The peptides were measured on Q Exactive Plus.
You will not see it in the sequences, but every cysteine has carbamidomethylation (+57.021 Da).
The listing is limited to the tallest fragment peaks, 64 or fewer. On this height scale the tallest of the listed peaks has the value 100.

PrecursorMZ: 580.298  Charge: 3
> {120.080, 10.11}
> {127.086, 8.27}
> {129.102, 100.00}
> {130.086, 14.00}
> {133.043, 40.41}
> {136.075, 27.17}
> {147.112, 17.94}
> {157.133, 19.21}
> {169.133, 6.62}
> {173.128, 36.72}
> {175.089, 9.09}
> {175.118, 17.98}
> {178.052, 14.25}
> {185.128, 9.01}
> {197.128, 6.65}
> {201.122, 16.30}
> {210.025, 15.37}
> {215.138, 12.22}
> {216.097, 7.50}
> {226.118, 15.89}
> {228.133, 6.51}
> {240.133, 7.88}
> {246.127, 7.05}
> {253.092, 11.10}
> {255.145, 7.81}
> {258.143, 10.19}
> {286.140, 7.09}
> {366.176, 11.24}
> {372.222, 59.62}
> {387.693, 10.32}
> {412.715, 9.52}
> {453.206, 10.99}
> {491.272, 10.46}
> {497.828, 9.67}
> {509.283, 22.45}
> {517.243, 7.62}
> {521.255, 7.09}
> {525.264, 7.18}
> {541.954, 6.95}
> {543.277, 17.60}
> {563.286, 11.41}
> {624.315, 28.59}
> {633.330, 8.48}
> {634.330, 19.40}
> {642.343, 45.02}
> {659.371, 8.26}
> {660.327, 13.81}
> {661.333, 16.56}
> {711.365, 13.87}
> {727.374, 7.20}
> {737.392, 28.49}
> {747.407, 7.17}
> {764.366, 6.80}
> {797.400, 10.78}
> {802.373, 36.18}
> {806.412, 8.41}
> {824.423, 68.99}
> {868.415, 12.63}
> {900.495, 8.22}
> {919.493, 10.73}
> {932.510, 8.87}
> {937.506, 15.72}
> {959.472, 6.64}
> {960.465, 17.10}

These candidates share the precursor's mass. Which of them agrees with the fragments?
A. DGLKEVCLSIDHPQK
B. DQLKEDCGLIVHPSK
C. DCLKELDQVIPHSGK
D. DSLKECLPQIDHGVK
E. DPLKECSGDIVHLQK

Answer: A
Matched b and y ions per candidate: 13 for A, 2 for B, 3 for C, 1 for D and 1 for E.

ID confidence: near certain
Assignments: 129.102 = y1-H2O, 130.086 = y1-NH3, 133.043 = imm(C(cam)), 147.112 = y1, 255.145 = y4 2+, 258.143 = a3, 286.140 = b3, 366.176 = int IDH, 372.222 = y3, 412.715 = y7 2+, 453.206 = int SIDH, 491.272 = y4-H2O, 509.283 = y4, 517.243 = int KEVC, 525.264 = b5-H2O, 541.954 = y14 3+, 543.277 = b5, 642.343 = b6, 727.374 = y12 2+, 737.392 = y6, 802.373 = b7, 806.412 = y7-H2O, 824.423 = y7, 919.493 = y8-H2O, 937.506 = y8